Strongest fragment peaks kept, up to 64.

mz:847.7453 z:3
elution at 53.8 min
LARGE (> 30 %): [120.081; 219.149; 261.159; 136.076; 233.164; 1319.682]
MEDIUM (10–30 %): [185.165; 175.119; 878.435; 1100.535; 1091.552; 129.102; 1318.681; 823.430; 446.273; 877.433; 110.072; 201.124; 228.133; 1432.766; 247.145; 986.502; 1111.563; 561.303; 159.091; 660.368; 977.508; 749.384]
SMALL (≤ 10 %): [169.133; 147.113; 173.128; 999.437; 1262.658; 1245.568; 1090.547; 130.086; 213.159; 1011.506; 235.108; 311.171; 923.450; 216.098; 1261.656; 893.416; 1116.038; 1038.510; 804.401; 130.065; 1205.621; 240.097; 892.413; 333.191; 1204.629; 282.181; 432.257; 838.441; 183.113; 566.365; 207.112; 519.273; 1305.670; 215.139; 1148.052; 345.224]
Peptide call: FVDGLM(+15.99)IH(+57.02)SGDPVNYYVDTAVR
Certainty: 40%
Runners-up: FVDGLM(+15.99)IHSGD(+57.02)PVNYYVDTAVR (20%); FVD(+57.02)GLM(+15.99)IHSGDPVNYYVDTAVR (10%)
Precursor neutral mass: 2540.214 Da
Labelled peaks (first sequence): y1 175.119, y3 345.224, y4 446.273, y5 561.303, y6 660.368, y7 823.430, y8 986.502, y9 1100.535, y19(2+) 1090.547, y20(2+) 1148.052, b2 247.145, b11 1245.568, y16-NH3(2+) 923.450, y20-CH4SO(2+) 1116.038, a2 219.149, internal PVN 311.171, immonium H 110.072, immonium F 120.081, immonium Y 136.076

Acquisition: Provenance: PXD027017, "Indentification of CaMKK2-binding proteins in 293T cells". Origin (species): Homo sapiens. Conditions of this sample: strain: HEK293T; material: cells; genotype: overexpression of Flag-CaMKK2; treatment: pull-down with bait Flag-CaMKK2; extract: anti-Flag immunoprecipitate. Digest: trypsin. Fragmentation by HCD; spectra measured on Q Exactive.